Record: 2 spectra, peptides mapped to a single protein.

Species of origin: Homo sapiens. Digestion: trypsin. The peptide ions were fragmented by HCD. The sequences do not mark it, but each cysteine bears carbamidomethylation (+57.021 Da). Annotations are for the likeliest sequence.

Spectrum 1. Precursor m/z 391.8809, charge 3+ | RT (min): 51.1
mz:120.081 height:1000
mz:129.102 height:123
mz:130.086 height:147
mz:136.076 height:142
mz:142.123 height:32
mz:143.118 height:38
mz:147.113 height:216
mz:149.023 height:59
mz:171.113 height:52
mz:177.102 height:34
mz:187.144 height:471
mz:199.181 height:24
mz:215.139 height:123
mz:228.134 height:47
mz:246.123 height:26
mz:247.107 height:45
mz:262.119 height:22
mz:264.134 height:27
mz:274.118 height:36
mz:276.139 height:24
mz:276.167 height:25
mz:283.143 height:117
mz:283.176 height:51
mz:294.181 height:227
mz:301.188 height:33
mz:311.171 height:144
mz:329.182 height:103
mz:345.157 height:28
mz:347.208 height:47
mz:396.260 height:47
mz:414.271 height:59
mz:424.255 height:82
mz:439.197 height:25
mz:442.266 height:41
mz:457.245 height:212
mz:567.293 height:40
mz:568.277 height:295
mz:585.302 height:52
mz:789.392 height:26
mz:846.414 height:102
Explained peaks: 147.113 = y1 +K, 294.181 = y2 +F, 457.245 = y3 +Y, 585.302 = y4 +Q, 789.392 = y6 +GF, 846.414 = y7 +G, 215.139 = b2 +TI, 442.266 = b5 +LGG, 129.102 = y1-H2O, 130.086 = y1-NH3, 567.293 = y4-H2O, 568.277 = y4-NH3, 424.255 = b5-H2O, 187.144 = a2, 414.271 = a5, 143.118 = int. LG-CO, 171.113 = int. LG, 228.134 = int. LGG, 262.119 = int. GGF, 439.197 = int. FQY, 120.081 = imm(F), 136.076 = imm(Y)
Rank 1: TILGGFQYFK
ID confidence: confident

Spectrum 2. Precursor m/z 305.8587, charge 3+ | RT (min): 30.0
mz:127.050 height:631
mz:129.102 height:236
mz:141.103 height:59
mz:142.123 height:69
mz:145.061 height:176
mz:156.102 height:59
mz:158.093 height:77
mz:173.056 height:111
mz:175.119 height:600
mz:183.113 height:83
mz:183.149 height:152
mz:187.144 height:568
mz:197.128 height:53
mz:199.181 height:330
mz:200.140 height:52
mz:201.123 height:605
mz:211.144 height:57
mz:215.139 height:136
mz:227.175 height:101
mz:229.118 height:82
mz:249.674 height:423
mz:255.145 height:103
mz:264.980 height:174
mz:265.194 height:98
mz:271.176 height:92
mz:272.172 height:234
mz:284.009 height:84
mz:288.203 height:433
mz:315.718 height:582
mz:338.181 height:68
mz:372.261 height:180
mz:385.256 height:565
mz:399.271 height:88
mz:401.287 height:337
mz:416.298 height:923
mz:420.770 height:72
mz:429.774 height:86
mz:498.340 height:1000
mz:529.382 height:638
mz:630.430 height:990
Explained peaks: 175.119 = y1 +R, 288.203 = y2 +L, 416.298 = y3 +K, 529.382 = y4 +I, 265.194 = y4++, 630.430 = y5 +T, 315.718 = y5++, 372.261 = y6++ +I, 429.774 = y7++ +D, 173.056 = b2 +GD, 158.093 = y1-NH3, 271.176 = y2-NH3, 399.271 = y3-NH3, 200.140 = y3-NH3++, 420.770 = y7-H2O++, 145.061 = a2, 187.144 = int. IT-CO, 197.128 = int. IT-H2O, 201.123 = int. DI-CO, 215.139 = int. IT, 229.118 = int. DI
Rank 1: GDITIKLR
ID confidence: confident

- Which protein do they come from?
  Lipase member H (LIPH, Q8WWY8).

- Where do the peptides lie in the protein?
  TILGGFQYFK (236-245), GDITIKLR (345-352).

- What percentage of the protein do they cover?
  They cover 18 of 451 residues (4%).